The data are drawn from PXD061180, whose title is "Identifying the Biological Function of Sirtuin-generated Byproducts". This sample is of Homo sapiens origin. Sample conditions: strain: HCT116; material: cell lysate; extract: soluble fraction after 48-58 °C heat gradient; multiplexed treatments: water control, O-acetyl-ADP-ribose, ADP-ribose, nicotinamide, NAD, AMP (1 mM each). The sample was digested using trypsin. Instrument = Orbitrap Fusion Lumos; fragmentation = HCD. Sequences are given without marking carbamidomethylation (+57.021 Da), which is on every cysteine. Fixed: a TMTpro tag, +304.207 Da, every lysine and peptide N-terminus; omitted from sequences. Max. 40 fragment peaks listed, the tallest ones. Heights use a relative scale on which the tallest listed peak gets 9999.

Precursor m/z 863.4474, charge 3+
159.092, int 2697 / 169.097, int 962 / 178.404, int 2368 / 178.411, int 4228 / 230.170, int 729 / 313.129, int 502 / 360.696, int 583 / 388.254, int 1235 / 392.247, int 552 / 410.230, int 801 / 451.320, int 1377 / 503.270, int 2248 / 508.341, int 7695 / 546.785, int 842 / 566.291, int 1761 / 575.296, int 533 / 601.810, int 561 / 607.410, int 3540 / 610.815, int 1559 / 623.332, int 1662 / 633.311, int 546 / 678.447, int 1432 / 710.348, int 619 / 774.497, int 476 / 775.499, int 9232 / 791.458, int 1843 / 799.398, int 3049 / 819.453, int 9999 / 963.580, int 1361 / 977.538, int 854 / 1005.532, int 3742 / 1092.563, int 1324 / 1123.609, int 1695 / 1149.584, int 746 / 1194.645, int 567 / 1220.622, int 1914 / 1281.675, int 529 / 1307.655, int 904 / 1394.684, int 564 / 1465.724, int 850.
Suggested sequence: SSSGPVWSGASSACTSPAVGK
Reliability: very strong, 99%
Mods: only the fixed ones; Formula: C98[13C]14H180N26[15N]4O37S; Monoisotopic mass: 2587.3197 Da; Precursor error: +0.2 ppm; Explained intensity: 73%; Backbone bonds with an ion: 16 of 20; Protein's organism: Homo sapiens; Measured neutral mass: 2587.320 Da; Residues the ladder does not order: S2-G4, P5-V6, T15-S16
Fragment matches: 159.09 imm W | 169.10 internal-PA | 388.25 y_5++ | 392.25 b_1 | 451.32 y_1 | 508.34 y_2 | 607.41 y_3 | 623.33 b_4 | 678.45 y_4 | 775.50 y_5 | 791.46 a_6 | 819.45 b_6 | 963.58 y_7 | 977.54 a_7 | 1005.53 b_7 | 1092.56 b_8 | 1123.61 y_8 | 1149.58 b_9 | 1194.65 y_9 | 1220.62 b_10 | 1281.68 y_10 | 1307.66 b_11 | 1394.68 b_12 | 1465.72 b_13